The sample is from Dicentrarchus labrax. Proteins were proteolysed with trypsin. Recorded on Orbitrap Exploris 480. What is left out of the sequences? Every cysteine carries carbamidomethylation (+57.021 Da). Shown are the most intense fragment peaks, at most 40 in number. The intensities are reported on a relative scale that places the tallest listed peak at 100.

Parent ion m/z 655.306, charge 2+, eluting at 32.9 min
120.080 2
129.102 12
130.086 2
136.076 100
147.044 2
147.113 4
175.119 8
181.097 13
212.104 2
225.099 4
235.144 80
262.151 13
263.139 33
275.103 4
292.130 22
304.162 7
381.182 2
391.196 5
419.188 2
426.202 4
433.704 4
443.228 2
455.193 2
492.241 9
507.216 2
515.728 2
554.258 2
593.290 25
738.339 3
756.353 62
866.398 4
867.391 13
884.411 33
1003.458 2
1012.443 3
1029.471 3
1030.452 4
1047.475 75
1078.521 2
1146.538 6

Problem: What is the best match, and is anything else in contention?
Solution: YVYQYTTESR (prob. 0.99)

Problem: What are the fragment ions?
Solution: 136.076 -> immonium Y, 175.119 -> y1, 235.144 -> a2, 262.151 -> y2, 263.139 -> b2, 292.130 -> YQ internal, 391.196 -> y3, 426.202 -> b3, 433.704 -> y7-H2O²⁺, 455.193 -> YQY internal, 492.241 -> y4, 515.728 -> y8-NH3²⁺, 554.258 -> b4, 593.290 -> y5, 738.339 -> y6-H2O, 756.353 -> y6, 866.398 -> y7-H2O, 867.391 -> y7-NH3, 884.411 -> y7, 1029.471 -> y8-H2O, 1030.452 -> b8-H2O, 1047.475 -> y8, 1146.538 -> y9

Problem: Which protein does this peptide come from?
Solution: Apolipoprotein Ba (apoba, A0A8C4DSJ0), residues 41 to 50.

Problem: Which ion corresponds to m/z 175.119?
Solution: Identity of m/z 175.119: y1 - the last residue (R), charge 1+.

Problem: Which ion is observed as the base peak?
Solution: Ion: immonium Y. m/z: 136.076. Corresponds to the immonium ion of tyrosine.